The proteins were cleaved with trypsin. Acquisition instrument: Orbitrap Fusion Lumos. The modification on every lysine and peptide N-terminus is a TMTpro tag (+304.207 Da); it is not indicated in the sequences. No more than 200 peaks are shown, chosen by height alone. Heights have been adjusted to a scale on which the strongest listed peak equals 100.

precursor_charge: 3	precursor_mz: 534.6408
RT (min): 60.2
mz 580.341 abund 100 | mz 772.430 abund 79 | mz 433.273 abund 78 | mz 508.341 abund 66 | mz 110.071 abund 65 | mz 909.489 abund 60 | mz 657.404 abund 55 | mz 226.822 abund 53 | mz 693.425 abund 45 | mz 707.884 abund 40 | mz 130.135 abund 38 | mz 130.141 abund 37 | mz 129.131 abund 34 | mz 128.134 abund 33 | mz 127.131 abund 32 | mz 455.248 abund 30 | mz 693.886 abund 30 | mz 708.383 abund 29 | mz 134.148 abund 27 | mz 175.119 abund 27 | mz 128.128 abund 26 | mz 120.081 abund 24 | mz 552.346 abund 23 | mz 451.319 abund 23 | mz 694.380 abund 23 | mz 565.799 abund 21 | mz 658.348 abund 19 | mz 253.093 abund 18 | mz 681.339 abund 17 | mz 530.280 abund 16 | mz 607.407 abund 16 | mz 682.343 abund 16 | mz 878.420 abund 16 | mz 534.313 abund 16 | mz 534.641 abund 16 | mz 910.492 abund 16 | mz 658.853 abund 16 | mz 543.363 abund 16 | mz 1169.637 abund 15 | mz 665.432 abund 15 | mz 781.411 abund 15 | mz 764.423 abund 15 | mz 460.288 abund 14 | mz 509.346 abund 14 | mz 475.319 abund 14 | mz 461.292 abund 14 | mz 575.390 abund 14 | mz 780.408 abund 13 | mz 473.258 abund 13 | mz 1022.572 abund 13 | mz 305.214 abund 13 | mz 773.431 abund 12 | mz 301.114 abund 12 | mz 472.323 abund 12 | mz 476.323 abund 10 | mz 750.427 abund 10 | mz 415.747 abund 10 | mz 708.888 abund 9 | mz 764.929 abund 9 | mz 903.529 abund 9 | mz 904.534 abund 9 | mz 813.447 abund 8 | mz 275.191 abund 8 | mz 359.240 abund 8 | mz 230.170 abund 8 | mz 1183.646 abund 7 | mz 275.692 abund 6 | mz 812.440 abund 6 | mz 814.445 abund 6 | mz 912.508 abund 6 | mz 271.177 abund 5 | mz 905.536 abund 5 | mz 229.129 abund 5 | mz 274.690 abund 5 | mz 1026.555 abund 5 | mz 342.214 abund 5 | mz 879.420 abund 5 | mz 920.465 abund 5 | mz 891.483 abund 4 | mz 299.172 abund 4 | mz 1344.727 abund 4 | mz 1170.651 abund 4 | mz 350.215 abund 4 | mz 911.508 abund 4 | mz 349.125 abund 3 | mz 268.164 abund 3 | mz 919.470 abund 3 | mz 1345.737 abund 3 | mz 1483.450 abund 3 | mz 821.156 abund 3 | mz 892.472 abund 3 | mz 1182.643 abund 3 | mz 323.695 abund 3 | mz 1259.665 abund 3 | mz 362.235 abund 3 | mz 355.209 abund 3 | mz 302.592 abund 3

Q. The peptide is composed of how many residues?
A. It has 11 residues.

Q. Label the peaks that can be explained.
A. 110.071 -> imm(H), 120.081 -> imm(F), 127.131 -> reporter, 128.128 -> reporter, 128.134 -> reporter, 129.131 -> reporter, 130.135 -> reporter, 130.141 -> reporter, 134.148 -> reporter, 175.119 -> y1, 229.129 -> y2-NH3, 253.093 -> HD internal, 299.172 -> NAL internal, 301.114 -> DNA internal, 305.214 -> whole tag, 342.214 -> y3-NH3, 359.240 -> y3, 415.747 -> b4^2, 433.273 -> b1, 455.248 -> y8^2, 472.323 -> y4, 473.258 -> b5^2, 530.280 -> b6^2, 534.641 -> prec^3, 543.363 -> y5, 552.346 -> a2, 565.799 -> b7^2, 580.341 -> b2, 657.404 -> y6, 665.432 -> a3, 693.425 -> b3, 772.430 -> y7, 773.431 -> y7 isotope, 891.483 -> y8-H2O, 909.489 -> y8, 910.492 -> y8 isotope, 1022.572 -> y9, 1169.637 -> y10, 1170.651 -> y10 isotope

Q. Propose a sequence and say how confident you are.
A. QFIHDNALLAR
Conf.: 0.99